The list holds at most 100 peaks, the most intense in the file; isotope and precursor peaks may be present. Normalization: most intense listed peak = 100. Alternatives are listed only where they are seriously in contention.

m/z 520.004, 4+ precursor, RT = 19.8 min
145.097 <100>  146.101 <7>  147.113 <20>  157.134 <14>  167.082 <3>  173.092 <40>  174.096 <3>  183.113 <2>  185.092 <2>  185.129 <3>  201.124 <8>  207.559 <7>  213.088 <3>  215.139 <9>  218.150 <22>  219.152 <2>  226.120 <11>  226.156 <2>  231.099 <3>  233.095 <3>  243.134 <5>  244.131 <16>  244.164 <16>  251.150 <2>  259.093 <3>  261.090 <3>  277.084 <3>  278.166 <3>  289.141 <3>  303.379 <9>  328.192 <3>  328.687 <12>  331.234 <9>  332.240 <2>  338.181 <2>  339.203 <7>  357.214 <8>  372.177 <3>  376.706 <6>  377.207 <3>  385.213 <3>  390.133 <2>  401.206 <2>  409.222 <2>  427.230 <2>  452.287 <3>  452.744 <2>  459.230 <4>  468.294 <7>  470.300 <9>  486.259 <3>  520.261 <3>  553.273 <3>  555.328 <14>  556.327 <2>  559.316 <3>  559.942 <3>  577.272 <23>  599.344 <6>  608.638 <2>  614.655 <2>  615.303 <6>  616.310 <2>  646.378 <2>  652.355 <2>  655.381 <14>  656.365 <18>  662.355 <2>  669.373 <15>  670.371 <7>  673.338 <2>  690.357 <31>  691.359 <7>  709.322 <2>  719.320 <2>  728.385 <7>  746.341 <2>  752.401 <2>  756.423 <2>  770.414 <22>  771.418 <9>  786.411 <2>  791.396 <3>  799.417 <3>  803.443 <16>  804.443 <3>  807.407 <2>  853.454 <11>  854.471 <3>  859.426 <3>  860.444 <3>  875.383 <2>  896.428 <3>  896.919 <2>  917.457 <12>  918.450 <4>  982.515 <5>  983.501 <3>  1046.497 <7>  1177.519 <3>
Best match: TALDKIEEMEM(ox)TNSHLAK
Posterior probability: 0.99
Chemical formula: C86H145N23O32S2 | Calculated monoisotopic mass: 2075.9867 Da | Matched intensity: 61% | Bonds covered: 13 of 17 | Protein match: Leucine-rich repeat flightless-interacting protein 2 (LRRFIP2, Q9Y608) | Location: 688-705 | Stretches of unproven order: T1-A2, K5-E8
Marked peaks: y1 147.11, y2 218.15, y3 331.23, y4 468.29, y5 555.33, y5(2+) 278.17, y6 669.37, y7 770.41, y8 917.46, y8(2+) 459.23, y9 1046.50, y10 1177.52, y15(2+) 896.43, b2 173.09, b4 401.21, y2-17 201.12, y6-17 652.36, y7-18 752.40, y7-18(2+) 376.71, y8-64 853.45, y8-64(2+) 427.23, y12-18(2+) 709.32, a2 145.10, int(AL-28) 157.13, int(AL) 185.13, int(IE-28) 215.14, int(EE-28) 231.10, int(EM-28) 233.10, int(IE) 243.13, int(DK) 244.13, int(HL) 251.15, int(EE) 259.09, int(EM) 261.09, int(EM(ox)) 277.08, int(SHL) 338.18, int(LDK) 357.21, int(IEE) 372.18, int(EEM) 390.13, int(SHLA) 409.22, int(LDKI) 470.30, int(DKIE) 486.26, a2 M+1 146.10, b2 M+1 174.10, y2 M+1 219.15, y3 M+1 332.24, y7-18(2+) M+1 377.21, y5 M+1 556.33, y6 M+1 670.37, y7 M+1 771.42

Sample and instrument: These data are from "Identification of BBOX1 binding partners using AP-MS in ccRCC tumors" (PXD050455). The sample originates from Homo sapiens. Sample details: material: cell-derived xenograft tumor; extract: HA-agarose immunoprecipitate, tryptic digest. Digestion was done with trypsin. Which instrument and fragmentation? Q Exactive HF and HCD.